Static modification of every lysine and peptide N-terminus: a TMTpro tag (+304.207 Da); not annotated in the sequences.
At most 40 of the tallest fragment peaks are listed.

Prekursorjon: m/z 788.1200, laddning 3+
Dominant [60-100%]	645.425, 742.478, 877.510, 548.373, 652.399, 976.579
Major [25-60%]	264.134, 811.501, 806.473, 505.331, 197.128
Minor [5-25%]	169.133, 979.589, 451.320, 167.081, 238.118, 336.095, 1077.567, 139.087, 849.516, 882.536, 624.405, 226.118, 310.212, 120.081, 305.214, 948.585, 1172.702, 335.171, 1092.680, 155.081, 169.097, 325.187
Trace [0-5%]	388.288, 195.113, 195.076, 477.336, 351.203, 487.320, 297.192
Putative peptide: TVFPGAVPVLPAS(ph)PPPK - almost certain, 99%
PTMs: phosphorylation on S13
Chemical formula: C97[13C]14H179N20[15N]4O29P
Theoretical neutral mass: 2361.3359 Da
Precursor mass error: +1.0 ppm
Matched intensity: 87%
Backbone bonds with an ion: 11 of 16
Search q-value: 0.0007
From protein: Epidermal growth factor receptor substrate 15-like 1 (EPS15L1, Q9UBC2)
Residues: 217-233
Observed mass: 2361.338 Da
Residues the ladder does not order: T1-V2, P4-G5, P8-V9, P11-S13
Peak identities: 451.320 y1, 548.373 y2, 645.425 y3, 742.478 y4, 1077.567 y7, 505.331 b2, 652.399 b3, 806.473 b5, 877.510 b6, 976.579 b7, 1172.702 b9, 811.501 y5-H3PO4, 882.536 y6-H3PO4, 979.589 y7-H3PO4, 1092.680 y8-H3PO4, 487.320 b2-H2O, 477.336 a2, 624.405 a3, 849.516 a6, 948.585 a7, 155.081 PG internal, 169.097 PA internal, 169.133 VP-CO internal, 195.113 PP internal, 197.128 VP internal, 226.118 PGA internal, 310.212 PVL internal, 325.187 PGAV internal, 336.095 PAS(ph) internal, 120.081 immonium F, 305.214 cleaved tag

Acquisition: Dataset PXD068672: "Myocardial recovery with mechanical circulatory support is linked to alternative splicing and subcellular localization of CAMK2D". Sample source (organism): Homo sapiens. Sample details: material: left ventricular myocardium. The protease here was trypsin. Analysis was carried out on Q Exactive HF-X. The peak lists were processed by MaxQuant, which moves fragments of known charge to their 1+ m/z.